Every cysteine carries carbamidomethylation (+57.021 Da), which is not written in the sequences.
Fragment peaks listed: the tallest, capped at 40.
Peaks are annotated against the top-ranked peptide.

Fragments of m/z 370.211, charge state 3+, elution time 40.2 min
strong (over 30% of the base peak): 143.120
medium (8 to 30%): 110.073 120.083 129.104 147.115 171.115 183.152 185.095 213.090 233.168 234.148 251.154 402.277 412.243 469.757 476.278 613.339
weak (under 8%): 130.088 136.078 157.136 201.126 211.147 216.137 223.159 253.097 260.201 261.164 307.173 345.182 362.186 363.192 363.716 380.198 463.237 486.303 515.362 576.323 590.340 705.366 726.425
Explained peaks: 147.115 = y(1) +K, 234.148 = y(2) +S, 363.192 = y(3) +E, 476.278 = y(4) +L, 613.339 = y(5) +H, 307.173 = y(5)++, 726.425 = y(6) +I, 363.716 = y(6)++, 412.243 = y(7)++ +P, 469.757 = y(8)++ +D, 171.115 = b(2) +GI, 129.104 = y(1)-H2O, 130.088 = y(1)-NH3, 216.137 = y(2)-H2O, 345.182 = y(3)-H2O, 143.120 = a(2), 183.152 = PI-CO internal, 185.095 = DP-CO internal, 211.147 = PI internal, 213.090 = DP internal, 223.159 = IH-CO internal, 251.154 = IH internal, 362.186 = HLE-H2O internal, 380.198 = HLE internal, 463.237 = DPIH internal, 590.340 = PIHLE internal, 110.073 = immonium H
Leading candidate: GIDPIHLESK [firm, 99%]
Mods: none
Chemical formula: C49H81N13O16
Bonds covered: 8 of 9
Source protein: Metal ABC transporter substrate-binding protein (BTBSAS_40079, A0A1D2LM45)
Protein's organism: Brochothrix thermosphacta
Measured neutral mass: 1107.611 Da

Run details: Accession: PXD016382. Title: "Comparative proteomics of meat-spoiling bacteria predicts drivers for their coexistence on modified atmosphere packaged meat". Experimental condition: material: bacterial cells; medium: meat simulation medium; time: exponential growth phase. Peptides were generated by digestion with trypsin. Instrument: Q Exactive HF-X, HCD.